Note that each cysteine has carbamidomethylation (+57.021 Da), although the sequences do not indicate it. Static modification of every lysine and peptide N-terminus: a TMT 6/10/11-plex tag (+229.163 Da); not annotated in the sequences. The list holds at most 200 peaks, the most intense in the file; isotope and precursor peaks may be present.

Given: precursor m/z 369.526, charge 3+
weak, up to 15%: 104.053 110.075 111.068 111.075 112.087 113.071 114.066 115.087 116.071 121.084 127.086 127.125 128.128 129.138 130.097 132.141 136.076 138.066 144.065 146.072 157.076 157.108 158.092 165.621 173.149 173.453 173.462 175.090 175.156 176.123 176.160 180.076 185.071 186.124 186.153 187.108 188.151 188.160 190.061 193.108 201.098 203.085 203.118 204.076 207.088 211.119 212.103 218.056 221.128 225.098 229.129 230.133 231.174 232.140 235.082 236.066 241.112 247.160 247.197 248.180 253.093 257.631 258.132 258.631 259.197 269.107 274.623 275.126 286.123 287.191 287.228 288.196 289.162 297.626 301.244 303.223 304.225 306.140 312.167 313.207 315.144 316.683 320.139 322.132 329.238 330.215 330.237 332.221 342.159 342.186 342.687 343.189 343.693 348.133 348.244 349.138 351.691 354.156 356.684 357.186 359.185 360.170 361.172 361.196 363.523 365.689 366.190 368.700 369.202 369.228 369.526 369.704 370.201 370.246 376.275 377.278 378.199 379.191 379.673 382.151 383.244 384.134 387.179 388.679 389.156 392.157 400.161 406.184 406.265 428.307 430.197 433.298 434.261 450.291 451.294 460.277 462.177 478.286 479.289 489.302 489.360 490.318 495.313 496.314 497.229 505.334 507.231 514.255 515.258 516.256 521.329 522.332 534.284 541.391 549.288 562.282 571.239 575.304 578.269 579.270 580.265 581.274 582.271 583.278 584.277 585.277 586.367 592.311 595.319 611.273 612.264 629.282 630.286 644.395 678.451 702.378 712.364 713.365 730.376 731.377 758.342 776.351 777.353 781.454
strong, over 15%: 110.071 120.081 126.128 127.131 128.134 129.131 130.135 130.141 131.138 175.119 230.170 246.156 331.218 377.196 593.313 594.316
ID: TFDHMAR (prob. 99%)
Modified residues: only the fixed ones | Formula: C45[13C]4H76N13[15N]O13S | Share of listed intensity explained: 74% | Bond coverage: 6 of 6 | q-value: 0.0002 | From protein: NudC domain-containing protein 3 (NUDCD3, Q8IVD9) | Position in protein: 68-74 | Protein's organism: Homo sapiens
Interpreted peaks:
- 104.053: imm(M)
- 110.071: imm(H)
- 111.075: imm(H) 13C
- 112.087: imm(R-NH3)
- 120.081: imm(F)
- 121.084: imm(F) 13C
- 126.128: reporter
- 127.125: reporter
- 127.131: reporter
- 128.128: reporter
- 128.134: reporter
- 129.131: reporter
- 129.138: reporter
- 130.135: reporter
- 130.141: reporter
- 131.138: reporter
- 132.141: reporter 13C
- 157.108: y1-H2O
- 158.092: y1-NH3
- 175.090: int MA-CO
- 175.119: y1
- 176.123: y1 13C
- 203.085: int MA
- 225.098: int DH-CO
- 229.129: y2-NH3
- 230.133: y2-NH3 13C
- 230.170: intact tag
- 231.174: intact tag 13C
- 241.112: int HM-CO
- 246.156: y2
- 247.160: y2 13C
- 253.093: int DH
- 257.631: y4++
- 258.132: y4++ 13C
- 269.107: int HM
- 303.223: a1
- 304.225: a1 13C
- 306.140: y5-H2O++
- 315.144: y5++
- 331.218: b1
- 332.221: b1 13C
- 356.684: b4-H2O++
- 357.186: b4-H2O++ 13C
- 359.185: y3-H2O
- 360.170: y3-NH3
- 361.172: y3-NH3 13C
- 363.523: precursor-H2O+++
- 365.689: b4++
- 366.190: b4++ 13C
- 369.526: precursor+++
- 377.196: y3
- 378.199: y3 13C
- 379.673: y6-H2O++
- 384.134: int DHM
- 388.679: y6++
- 400.161: int FDH
- 450.291: a2
- 451.294: a2 13C
- 460.277: b2-H2O
- 478.286: b2
- 479.289: b2 13C
- 497.229: y4-NH3
- 514.255: y4
- 515.258: y4 13C
- 575.304: b3-H2O
- 593.313: b3
- 594.316: b3 13C
- 595.319: b3 13C2
- 611.273: y5-H2O
- 629.282: y5
- 630.286: y5 13C
- 702.378: a4
- 712.364: b4-H2O
- 713.365: b4-H2O 13C
- 730.376: b4
- 731.377: b4 13C
- 758.342: y6-H2O
- 776.351: y6
- 777.353: y6 13C

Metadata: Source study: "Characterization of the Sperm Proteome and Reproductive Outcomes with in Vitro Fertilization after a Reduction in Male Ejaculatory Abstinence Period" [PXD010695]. Sample from Homo sapiens. Conditions of this sample: material: sperm from semen; clinical group: normal. Digested with trypsin. Note that the data were acquired on Orbitrap Fusion with HCD fragmentation.